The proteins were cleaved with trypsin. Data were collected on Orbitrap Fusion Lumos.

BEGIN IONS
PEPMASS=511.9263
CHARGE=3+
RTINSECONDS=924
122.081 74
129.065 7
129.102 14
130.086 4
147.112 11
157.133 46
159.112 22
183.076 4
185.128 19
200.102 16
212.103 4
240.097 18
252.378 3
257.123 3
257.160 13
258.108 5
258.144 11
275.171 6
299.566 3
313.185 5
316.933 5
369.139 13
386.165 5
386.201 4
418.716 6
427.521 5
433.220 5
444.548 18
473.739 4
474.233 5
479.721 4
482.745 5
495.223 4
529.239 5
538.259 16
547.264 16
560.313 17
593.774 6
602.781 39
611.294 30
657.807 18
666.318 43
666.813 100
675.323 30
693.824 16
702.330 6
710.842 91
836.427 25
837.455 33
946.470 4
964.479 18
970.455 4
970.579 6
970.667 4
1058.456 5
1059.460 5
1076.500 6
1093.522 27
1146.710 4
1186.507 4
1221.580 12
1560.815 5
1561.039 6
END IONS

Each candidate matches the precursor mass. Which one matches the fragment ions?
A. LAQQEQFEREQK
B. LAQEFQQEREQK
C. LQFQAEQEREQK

Candidate A: LAQQEQFEREQK. In terms of matched b and y ions, the counts are 15 for A, 9 for B and 6 for C.

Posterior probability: 99%
Assignments: 666.813: y10-NH3++, 710.842: y11++, 157.133: a2, 666.318: y10-H2O++, 602.781: y9-NH3++, 675.323: y10++, 611.294: y9++, 1093.522: y8, 836.427: y6, 185.128: b2, 964.479: y7, 240.097: int QE-H2O, 560.313: y4, 200.102: int AQ, 547.264: y8++, 538.259: y8-H2O++, 129.102: y1-H2O, 257.160: y2-H2O, 1221.580: y9, 258.144: y2-NH3, 147.112: y1, 275.171: y2, 418.716: y6++, 702.330: y11-NH3++, 1076.500: y8-NH3, 386.165: int QQE, 482.745: y7++, 313.185: b3, 474.233: y7-NH3++, 258.108: int QE, 433.220: int FER, 946.470: y7-H2O, 386.201: y3-H2O, 473.739: y7-H2O++, 130.086: y1-NH3, 257.123: int QQ